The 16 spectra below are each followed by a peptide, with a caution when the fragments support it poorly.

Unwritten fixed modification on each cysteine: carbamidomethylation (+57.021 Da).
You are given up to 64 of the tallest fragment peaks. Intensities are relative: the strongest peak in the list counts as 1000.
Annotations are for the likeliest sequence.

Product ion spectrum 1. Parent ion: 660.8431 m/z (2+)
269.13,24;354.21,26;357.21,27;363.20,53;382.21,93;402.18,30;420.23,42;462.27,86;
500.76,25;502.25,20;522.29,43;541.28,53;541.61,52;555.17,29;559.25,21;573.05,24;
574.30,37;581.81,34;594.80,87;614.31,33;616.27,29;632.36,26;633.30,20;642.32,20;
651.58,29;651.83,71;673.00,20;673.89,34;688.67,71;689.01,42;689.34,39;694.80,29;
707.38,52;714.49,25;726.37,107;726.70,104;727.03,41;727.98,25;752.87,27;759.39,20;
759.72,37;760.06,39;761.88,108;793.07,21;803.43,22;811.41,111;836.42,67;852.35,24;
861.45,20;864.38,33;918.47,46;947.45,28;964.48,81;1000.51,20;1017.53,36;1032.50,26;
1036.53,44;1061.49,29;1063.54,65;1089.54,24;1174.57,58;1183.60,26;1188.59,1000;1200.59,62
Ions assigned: y4 = 522.29, y6 +GQ = 707.38, y7 +E = 836.42, y8 +Q = 964.48, y9 +V = 1063.54, y10²⁺ +V = 581.81, b4 = 357.21, b6 +QE = 614.31, b10 = 1061.49, b11 +L = 1174.57, y8-NH3 = 947.45, prec-H2O²⁺ = 651.83
Candidate: SAVVQEGQN[Deamidated]FLK
Reliability: 95%
Mods: deamidation on N9
Elemental formula: C58H93N15O20
Calculated monoisotopic mass: 1319.6721 Da
Error: -0.4 ppm
Cleavages seen: 8 of 11
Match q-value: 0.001
Neutral mass: 1319.672 Da

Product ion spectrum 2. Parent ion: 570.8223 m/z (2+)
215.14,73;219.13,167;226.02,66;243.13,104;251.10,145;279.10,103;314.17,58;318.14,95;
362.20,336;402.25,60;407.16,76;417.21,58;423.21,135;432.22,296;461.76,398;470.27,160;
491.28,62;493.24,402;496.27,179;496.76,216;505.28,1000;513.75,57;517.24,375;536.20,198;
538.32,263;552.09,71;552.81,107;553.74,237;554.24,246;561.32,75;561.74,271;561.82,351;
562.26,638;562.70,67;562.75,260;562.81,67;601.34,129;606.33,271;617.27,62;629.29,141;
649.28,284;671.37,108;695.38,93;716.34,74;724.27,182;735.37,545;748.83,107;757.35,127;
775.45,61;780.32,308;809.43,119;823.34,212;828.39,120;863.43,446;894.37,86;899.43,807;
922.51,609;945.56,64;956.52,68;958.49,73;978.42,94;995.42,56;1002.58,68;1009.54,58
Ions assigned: y2 +SL = 219.13, y6 = 671.37, y8 +ER = 956.52, b3 +LAE = 314.17, b4 +R = 470.27, b6 +PQ = 695.38, b7 +N = 809.43, b8 +L = 922.51, b8²⁺ = 461.76, b9 +S = 1009.54, b9²⁺ = 505.28, b9-H2O²⁺ = 496.27, b9-NH3²⁺ = 496.76, prec-H2O²⁺ = 561.82
Candidate: LAERPQNLSL
Reliability: 99%
Mods: none
Elemental formula: C49H85N15O16
Calculated monoisotopic mass: 1139.6299 Da
Error: +0.2 ppm
Cleavages seen: 7 of 9
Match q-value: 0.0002
Neutral mass: 1139.630 Da

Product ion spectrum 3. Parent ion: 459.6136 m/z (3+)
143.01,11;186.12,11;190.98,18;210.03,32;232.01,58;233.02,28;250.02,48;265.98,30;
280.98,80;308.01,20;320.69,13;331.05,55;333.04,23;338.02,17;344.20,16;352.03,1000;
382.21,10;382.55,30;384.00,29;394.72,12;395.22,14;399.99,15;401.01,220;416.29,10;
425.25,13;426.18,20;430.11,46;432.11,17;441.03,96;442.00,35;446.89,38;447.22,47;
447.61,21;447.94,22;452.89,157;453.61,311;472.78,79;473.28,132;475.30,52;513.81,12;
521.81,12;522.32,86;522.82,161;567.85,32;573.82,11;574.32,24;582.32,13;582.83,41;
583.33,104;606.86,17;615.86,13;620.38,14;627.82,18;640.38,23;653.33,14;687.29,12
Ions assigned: y4 = 416.29, y6 +SH = 640.38, y6²⁺ = 320.69, y9²⁺ +PIV = 475.30, y11²⁺ +GK = 567.85, b12²⁺ = 615.86, b6-H2O = 620.38, b10-H2O²⁺ = 521.81, b12-H2O²⁺ = 606.86, prec-H2O³⁺ = 453.61
Candidate: EIGKPIVSHVVAK
Reliability: 60%
Neutral mass: 1375.819 Da

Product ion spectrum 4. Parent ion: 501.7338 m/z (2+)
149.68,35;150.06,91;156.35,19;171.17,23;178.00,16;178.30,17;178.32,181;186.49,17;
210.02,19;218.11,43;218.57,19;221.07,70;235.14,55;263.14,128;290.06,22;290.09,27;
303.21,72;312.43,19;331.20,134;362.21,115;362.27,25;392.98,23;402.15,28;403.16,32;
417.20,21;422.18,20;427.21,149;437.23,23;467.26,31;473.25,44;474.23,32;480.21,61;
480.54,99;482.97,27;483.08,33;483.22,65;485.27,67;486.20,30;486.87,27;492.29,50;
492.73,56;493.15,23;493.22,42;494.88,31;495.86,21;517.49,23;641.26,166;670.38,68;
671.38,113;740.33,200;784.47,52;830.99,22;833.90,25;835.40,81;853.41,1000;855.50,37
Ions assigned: y1 +M = 150.06, y2 +I = 263.14, y3 +V = 362.21, b5 = 641.26, b6 +V = 740.33, b7 +I = 853.41, b7-H2O = 835.40, prec-H2O²⁺ = 492.73, prec-NH3²⁺ = 493.22
Candidate: YSFDQVIM
Reliability: 25%
Neutral mass: 1001.453 Da

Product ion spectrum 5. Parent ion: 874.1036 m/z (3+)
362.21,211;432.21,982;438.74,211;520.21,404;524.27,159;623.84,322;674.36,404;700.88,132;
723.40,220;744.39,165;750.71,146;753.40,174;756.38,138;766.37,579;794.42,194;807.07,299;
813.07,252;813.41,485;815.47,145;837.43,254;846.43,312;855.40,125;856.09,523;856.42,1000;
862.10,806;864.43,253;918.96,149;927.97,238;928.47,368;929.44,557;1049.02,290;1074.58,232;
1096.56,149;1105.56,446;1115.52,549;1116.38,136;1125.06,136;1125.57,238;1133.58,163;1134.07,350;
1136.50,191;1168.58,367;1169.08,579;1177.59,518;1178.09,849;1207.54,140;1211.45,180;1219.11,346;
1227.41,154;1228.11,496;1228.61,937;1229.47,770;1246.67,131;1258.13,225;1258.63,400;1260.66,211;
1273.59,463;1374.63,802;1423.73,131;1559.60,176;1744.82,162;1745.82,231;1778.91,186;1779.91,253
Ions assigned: -
Candidate: no peptide assigned
Neutral mass: 2619.289 Da

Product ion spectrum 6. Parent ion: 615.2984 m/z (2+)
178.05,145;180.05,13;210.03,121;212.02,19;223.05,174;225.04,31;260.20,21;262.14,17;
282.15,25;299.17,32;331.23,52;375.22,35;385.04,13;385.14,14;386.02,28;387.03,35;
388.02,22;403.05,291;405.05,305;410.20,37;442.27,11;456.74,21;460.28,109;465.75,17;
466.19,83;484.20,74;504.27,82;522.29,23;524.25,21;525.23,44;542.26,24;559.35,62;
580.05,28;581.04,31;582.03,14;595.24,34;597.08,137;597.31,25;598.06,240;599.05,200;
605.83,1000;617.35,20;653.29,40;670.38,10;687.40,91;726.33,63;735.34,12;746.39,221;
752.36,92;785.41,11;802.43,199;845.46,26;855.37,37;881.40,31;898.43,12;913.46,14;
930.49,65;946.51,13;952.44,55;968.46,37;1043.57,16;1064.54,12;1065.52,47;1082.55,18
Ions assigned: y2 +DK = 262.14, y3 +I = 375.22, y4 +E = 504.27, y5 +I = 617.35, y6 +E = 746.39, y7 +V = 845.46, y8 +T = 946.51, b4 = 385.14, b5 +V = 484.20, b7 +EI = 726.33, b8 +E = 855.37, b9 +I = 968.46, b5-H2O = 466.19, b6-H2O = 595.24
Candidate: N[Ammonia-loss]GETVEIEIDK
Reliability: 70%
Neutral mass: 1228.582 Da

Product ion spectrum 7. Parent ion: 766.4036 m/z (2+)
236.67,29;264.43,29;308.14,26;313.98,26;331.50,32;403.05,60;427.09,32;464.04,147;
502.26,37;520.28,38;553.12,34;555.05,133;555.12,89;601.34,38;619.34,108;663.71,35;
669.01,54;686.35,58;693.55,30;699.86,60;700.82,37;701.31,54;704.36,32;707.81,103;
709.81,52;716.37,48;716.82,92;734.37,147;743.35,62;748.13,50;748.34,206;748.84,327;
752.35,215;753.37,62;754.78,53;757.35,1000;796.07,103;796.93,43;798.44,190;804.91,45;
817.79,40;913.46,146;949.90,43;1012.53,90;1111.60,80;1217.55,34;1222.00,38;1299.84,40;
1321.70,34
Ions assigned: y8 = 798.44, y9 +D = 913.46, y10 +V = 1012.53, y11 +V = 1111.60, b5 = 520.28, b6 +V = 619.34, b7 +D = 734.37, b5-H2O = 502.26, b6-H2O = 601.34
Candidate: ASYVVVDPGPTGLEK
Reliability: 90%
Mods: none
Elemental formula: C69H110N16O23
Calculated monoisotopic mass: 1530.7930 Da
Error: -0.2 ppm
Cleavages seen: 4 of 14
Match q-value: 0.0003
Neutral mass: 1530.793 Da

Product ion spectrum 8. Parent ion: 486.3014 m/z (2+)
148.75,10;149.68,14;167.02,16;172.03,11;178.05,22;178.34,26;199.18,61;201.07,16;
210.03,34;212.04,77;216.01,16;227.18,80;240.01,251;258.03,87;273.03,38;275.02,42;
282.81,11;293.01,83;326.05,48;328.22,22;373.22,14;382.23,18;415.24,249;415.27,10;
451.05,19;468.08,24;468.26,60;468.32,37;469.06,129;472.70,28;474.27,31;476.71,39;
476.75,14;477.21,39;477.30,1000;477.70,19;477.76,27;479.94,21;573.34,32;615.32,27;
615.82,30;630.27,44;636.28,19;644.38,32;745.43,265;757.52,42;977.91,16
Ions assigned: y4 = 474.27, y5 +V = 573.34, y6 +A = 644.38, y7 +T = 745.43, y7²⁺ = 373.22, b2 +LL = 227.18, b3 +T = 328.22, a2 = 199.18, prec-H2O²⁺ = 477.30
Candidate: LLTAVPVMK
Reliability: 95%
Mods: none
Elemental formula: C45H82N10O11S
Calculated monoisotopic mass: 970.5885 Da
Error: -0.3 ppm
Cleavages seen: 4 of 8
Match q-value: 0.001
Neutral mass: 970.588 Da

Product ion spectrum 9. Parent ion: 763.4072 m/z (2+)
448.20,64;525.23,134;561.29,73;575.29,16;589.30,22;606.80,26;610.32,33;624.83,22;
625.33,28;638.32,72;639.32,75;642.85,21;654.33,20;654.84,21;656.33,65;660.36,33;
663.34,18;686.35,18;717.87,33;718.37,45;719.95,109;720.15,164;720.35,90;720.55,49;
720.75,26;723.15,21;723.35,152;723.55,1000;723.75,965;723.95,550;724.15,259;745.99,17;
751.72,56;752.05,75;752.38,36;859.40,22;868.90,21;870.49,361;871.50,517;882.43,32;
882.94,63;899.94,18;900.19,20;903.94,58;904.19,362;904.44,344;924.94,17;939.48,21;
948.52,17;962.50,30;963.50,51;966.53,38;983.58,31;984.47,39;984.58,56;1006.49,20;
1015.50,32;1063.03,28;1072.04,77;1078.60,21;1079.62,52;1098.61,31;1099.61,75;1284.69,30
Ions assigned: -
Candidate: unassigned
Neutral mass: 1524.800 Da

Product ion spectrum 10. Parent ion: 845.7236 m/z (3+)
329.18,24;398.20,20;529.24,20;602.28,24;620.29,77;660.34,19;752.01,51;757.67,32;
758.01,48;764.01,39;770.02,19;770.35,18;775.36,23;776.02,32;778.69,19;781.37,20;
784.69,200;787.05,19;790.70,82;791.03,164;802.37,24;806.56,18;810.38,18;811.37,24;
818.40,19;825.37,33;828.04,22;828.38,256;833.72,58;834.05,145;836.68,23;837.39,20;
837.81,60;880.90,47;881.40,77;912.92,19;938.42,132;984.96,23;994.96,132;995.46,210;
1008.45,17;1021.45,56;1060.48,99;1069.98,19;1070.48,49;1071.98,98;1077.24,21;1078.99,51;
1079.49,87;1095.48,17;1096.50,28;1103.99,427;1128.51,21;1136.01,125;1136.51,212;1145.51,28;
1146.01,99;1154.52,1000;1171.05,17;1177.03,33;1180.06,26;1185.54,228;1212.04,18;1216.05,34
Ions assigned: y15²⁺ = 880.90, y16²⁺ +D = 938.42, y17²⁺ +L = 994.96, y18²⁺ +M = 1060.48, y19²⁺ +S = 1103.99, y20²⁺ +T = 1154.52, b3 +NLT = 329.18, b6 +SML = 660.34, b7 +D = 775.36, b9 +GY = 995.46, b19²⁺ = 1078.99, b20²⁺ +N = 1136.01, b21²⁺ +V = 1185.54, y19-NH3²⁺ = 1095.48, y20-H2O²⁺ = 1145.51, y20-NH3²⁺ = 1146.01, b4-H2O = 398.20, b5-H2O = 529.24, b19-H2O²⁺ = 1069.98, b19-NH3²⁺ = 1070.48, b21-NH3²⁺ = 1177.03, y15²⁺ isotope = 881.40, b19²⁺ isotope = 1079.49, b20²⁺ isotope = 1136.51
Candidate: NLTSMLDGYAMQCGHHLNINVF
Reliability: 90%
Mods: only the fixed ones
Elemental formula: C109H167N31O33S3
Calculated monoisotopic mass: 2534.1505 Da
Error: -0.6 ppm
Cleavages seen: 10 of 21
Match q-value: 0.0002
Neutral mass: 2534.149 Da

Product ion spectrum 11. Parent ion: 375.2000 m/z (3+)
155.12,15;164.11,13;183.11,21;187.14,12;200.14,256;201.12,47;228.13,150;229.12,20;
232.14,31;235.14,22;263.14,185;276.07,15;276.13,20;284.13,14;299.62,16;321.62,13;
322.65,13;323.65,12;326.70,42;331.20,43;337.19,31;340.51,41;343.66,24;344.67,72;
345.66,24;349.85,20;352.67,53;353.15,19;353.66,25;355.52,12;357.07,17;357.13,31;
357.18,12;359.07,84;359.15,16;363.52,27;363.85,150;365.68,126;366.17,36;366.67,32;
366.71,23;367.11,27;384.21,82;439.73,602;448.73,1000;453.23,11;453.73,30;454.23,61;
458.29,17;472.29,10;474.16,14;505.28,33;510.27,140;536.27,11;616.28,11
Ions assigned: -
Candidate: no confident match
Neutral mass: 1122.578 Da

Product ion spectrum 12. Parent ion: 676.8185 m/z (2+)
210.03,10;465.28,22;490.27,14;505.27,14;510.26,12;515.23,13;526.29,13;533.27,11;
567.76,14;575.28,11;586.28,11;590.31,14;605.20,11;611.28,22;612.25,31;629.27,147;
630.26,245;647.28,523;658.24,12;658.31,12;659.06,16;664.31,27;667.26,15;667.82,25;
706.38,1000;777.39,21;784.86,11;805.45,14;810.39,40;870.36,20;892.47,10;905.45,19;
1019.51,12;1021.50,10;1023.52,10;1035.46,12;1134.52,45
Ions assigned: y4 = 533.27, y5 +M = 664.31, y6 +L = 777.39, y8 +GA = 905.45, b11²⁺ = 586.28
Candidate: GENFGALMITHY
Reliability: 90%
Mods: none
Elemental formula: C61H89N15O18S
Calculated monoisotopic mass: 1351.6231 Da
Error: -0.5 ppm
Cleavages seen: 5 of 11
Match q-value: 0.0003
Neutral mass: 1351.622 Da

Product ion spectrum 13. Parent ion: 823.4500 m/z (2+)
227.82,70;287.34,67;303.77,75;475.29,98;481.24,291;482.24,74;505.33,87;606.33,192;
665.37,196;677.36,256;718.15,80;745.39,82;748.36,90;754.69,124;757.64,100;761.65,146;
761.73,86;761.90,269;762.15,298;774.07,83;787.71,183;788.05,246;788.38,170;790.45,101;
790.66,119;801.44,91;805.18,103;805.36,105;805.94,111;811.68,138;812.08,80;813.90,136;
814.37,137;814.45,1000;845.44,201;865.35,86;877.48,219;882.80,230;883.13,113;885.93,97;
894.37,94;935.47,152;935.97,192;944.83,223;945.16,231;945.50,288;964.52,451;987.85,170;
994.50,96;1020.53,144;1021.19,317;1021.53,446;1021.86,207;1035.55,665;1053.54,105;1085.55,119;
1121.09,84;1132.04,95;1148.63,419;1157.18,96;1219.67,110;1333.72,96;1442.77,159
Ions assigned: y5 = 475.29, y6 +M = 606.33, y7 +A = 677.36, y8 +I = 790.45, y9 +S = 877.48, y10 +S = 964.52, y11 +A = 1035.55, y12 +L = 1148.63, y13 +A = 1219.67, y14 +N = 1333.72, b15 = 1442.77, b5-NH3 = 481.24, b7-NH3 = 665.37, prec-H2O²⁺ = 814.45
Candidate: QALNALASSIAMSALGK
Reliability: 99%
Mods: none
Elemental formula: C70H124N20O23S
Calculated monoisotopic mass: 1644.8869 Da
Error: -0.9 ppm
Cleavages seen: 11 of 16
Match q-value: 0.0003
Neutral mass: 1644.885 Da

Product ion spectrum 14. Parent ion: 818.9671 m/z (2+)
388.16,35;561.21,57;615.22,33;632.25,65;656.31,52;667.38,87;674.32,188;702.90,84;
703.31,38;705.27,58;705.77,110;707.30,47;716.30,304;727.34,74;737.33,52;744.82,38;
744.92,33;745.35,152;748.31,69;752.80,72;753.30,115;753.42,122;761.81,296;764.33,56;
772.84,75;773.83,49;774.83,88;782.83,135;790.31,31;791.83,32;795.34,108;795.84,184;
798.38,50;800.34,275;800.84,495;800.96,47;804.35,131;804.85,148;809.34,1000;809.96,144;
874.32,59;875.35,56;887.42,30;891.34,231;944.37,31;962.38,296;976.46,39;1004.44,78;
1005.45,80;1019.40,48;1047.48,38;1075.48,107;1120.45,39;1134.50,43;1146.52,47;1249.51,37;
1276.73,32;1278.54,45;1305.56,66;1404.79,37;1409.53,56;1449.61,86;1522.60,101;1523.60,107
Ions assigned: b12 = 1276.73, b14 +GA = 1404.79, prec-H2O²⁺ = 809.96
Candidate: VPQNIDVVINLAGATL
Reliability: 60%
Neutral mass: 1635.920 Da

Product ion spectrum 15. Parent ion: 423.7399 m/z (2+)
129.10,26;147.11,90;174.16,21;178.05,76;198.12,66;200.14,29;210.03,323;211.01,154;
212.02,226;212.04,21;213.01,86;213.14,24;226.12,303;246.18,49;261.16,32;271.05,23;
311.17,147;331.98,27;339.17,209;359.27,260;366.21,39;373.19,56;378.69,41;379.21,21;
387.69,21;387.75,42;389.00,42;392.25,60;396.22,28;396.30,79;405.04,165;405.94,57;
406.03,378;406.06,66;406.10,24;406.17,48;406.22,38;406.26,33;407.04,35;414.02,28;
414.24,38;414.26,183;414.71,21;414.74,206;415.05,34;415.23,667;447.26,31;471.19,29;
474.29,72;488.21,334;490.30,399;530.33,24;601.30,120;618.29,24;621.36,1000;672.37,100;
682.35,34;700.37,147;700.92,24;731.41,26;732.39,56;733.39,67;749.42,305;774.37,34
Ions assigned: y1 +K = 147.11, y2 +V = 246.18, y3 +L = 359.27, y4 +D = 474.29, y5 +F = 621.36, y6 +Q = 749.42, b2 +PQ = 226.12, b3 +F = 373.19, b4 +D = 488.21, b5 +L = 601.30, b6 +V = 700.37, y1-H2O = 129.10, y6-H2O = 731.41, y6-NH3 = 732.39, y6-H2O²⁺ = 366.21, b4-NH3 = 471.19, b6-H2O = 682.35, a2 = 198.12, a6 = 672.37, prec-H2O²⁺ = 414.74, prec-NH3²⁺ = 415.23
Candidate: PQFDLVK
Reliability: 99%
Mods: none
Elemental formula: C40H63N9O11
Calculated monoisotopic mass: 845.4647 Da
Error: +0.6 ppm
Cleavages seen: 6 of 6
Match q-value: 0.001
Neutral mass: 845.465 Da

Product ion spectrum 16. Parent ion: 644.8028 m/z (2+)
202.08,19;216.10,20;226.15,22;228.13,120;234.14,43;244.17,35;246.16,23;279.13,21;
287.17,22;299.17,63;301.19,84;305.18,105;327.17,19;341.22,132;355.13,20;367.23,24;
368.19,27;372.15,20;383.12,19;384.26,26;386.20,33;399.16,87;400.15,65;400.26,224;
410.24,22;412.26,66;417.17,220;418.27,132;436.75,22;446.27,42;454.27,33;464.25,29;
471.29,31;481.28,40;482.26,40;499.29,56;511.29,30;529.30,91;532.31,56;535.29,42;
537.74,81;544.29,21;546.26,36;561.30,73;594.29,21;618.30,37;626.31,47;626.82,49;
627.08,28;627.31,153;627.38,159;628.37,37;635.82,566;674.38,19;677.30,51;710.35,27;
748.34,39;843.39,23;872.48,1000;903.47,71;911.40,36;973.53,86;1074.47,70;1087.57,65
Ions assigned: y2 +AR = 246.16, y5 +N[Deamidated]GQ = 546.26, y6 +M = 677.30, y7 +A = 748.34, y8 +Y = 911.40, y9 +Y = 1074.47, y9²⁺ = 537.74, b5-H2O = 594.29
Candidate: TIYYAMN[Deamidated]GQAR
Reliability: 80%
Neutral mass: 1287.591 Da

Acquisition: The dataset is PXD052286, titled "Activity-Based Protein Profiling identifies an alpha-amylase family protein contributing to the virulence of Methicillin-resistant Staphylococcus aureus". Biological source: Staphylococcus aureus. Experimental condition: strain: USA300 JE2; material: cells; medium: tryptic soy agar with 100 mM MgCl2; time: 24 h growth; extract: streptavidin enrichment of probe-labelled proteins. The peptides come from proteins digested with trypsin. Tandem mass spectra were obtained on LTQ Orbitrap by means of CID fragmentation.